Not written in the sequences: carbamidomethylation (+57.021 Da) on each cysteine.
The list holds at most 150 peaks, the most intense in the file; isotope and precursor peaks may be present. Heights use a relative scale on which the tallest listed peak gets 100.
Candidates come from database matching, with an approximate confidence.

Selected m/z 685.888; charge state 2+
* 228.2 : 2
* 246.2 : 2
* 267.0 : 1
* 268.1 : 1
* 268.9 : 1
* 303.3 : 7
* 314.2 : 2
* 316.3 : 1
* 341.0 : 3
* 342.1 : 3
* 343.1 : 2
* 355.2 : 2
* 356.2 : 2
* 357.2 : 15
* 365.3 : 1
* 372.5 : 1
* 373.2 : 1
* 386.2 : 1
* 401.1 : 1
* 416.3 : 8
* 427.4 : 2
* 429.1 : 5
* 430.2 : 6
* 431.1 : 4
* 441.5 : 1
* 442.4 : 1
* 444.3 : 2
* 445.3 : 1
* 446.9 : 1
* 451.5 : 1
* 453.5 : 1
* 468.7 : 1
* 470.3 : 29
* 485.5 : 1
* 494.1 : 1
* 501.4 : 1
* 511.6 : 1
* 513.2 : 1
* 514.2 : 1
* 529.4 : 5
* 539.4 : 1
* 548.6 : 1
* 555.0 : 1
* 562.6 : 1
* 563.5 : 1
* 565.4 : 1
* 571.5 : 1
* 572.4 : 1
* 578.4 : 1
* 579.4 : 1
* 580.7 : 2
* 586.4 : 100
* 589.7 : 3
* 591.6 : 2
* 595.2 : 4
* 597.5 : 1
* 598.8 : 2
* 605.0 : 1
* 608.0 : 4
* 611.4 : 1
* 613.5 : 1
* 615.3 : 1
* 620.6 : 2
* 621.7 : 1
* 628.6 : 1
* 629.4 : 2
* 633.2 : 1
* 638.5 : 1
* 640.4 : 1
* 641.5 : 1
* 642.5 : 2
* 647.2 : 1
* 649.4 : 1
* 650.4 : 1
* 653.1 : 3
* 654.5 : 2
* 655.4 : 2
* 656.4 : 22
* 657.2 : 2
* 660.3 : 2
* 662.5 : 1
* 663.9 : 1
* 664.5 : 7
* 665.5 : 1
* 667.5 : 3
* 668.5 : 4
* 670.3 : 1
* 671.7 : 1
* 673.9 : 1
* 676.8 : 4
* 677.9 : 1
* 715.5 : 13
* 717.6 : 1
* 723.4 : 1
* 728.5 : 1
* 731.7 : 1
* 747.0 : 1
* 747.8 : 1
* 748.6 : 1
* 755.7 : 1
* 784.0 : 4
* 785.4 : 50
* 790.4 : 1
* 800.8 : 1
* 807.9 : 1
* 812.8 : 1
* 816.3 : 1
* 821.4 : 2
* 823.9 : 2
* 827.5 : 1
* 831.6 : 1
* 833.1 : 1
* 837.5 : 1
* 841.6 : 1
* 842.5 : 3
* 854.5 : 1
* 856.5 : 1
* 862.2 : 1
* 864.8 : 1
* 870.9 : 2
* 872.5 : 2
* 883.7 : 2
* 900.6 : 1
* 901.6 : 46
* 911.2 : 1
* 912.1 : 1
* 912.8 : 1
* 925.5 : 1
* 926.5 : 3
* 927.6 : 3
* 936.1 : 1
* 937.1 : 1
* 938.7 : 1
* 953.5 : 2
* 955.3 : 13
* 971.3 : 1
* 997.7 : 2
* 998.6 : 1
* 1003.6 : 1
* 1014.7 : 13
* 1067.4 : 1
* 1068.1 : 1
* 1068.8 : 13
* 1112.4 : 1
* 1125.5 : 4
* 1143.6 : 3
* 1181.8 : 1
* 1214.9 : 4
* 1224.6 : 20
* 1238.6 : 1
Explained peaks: 303.3 = y3, 357.2 = b3, 416.3 = y4, 470.3 = b4, 529.4 = y5, 586.4 = y6, 608.0 = y11²⁺, 656.4 = b5, 715.5 = y7, 785.4 = b6, 842.5 = b7, 883.7 = y8-H2O, 901.6 = y8, 927.6 = a8, 955.3 = b8, 1014.7 = y9, 1068.8 = b9, 1143.6 = y10, 1214.9 = y11, 1224.6 = b11
Best candidate: [+43.0058]-LAEIWEGILGVK
Probability correct: 0.90
Formula: C64H103N15O18; Theoretical neutral mass: 1369.7606 Da; Matched intensity: 66%; Bonds covered: 10 of 11; Protein: Surfactin synthase subunit 2 (srfAB, Q04747); Position in protein: 974-985; Order not shown by the fragments: G10-V11

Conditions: Taxonomy: Bacillus subtilis subsp. subtilis str. 168. Sample details: strain: 168 trp+; material: cells; extract: Lys-C digest; method: LTQ Orbitrap Elite, CID. The fragmentation method was CID. Low-resolution MS/MS; allow 0.5 m/z on fragment masses.